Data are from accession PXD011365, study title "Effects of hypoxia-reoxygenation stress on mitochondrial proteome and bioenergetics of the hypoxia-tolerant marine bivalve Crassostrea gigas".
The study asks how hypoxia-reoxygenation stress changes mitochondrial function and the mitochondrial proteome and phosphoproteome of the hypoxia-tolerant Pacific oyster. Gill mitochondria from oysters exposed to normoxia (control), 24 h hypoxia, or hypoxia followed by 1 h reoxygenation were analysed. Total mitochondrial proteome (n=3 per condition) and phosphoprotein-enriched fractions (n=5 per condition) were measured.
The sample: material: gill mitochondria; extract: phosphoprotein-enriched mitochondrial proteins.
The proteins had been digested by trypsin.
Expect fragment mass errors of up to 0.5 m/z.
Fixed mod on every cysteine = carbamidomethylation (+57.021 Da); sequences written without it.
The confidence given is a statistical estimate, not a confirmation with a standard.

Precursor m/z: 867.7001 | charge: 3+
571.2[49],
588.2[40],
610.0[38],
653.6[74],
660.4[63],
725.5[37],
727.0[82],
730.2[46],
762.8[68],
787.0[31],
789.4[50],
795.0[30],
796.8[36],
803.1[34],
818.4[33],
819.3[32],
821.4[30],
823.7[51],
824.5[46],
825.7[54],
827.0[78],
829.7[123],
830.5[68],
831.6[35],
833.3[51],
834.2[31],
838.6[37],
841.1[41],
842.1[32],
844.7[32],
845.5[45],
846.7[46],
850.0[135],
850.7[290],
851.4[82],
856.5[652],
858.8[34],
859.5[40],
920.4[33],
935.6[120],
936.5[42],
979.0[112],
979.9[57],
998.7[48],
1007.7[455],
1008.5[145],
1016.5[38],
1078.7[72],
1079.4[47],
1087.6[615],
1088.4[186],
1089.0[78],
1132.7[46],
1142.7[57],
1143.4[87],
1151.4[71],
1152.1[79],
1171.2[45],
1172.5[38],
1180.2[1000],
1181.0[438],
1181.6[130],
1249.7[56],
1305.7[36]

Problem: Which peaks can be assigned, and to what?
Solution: 660.4 y5+; 789.4 y6+; 1016.5 y9+; 1305.7 y12+; 727.0 y13++; 935.6 y16++; 979.0 y17++; 1007.7 y18++; 1087.6 y19++; 1180.2 y21++; 829.7 y22+++; 588.2 b5+; 850.7 b16++

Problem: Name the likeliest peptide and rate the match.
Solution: NQGQCGSCWAFSTTGGLEGQHYR
Chance of being right: 99%
Not ruled out: none close

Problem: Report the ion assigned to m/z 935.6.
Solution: The identity of the m/z 935.6 peak is y16++: the last 16 residues (CWAFSTTGGLEGQHYR), charge 2+.

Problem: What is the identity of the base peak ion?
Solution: The identity of the m/z 1180.2 peak is y21++: the last 21 residues (GQCGSCWAFSTTGGLEGQHYR), charge 2+.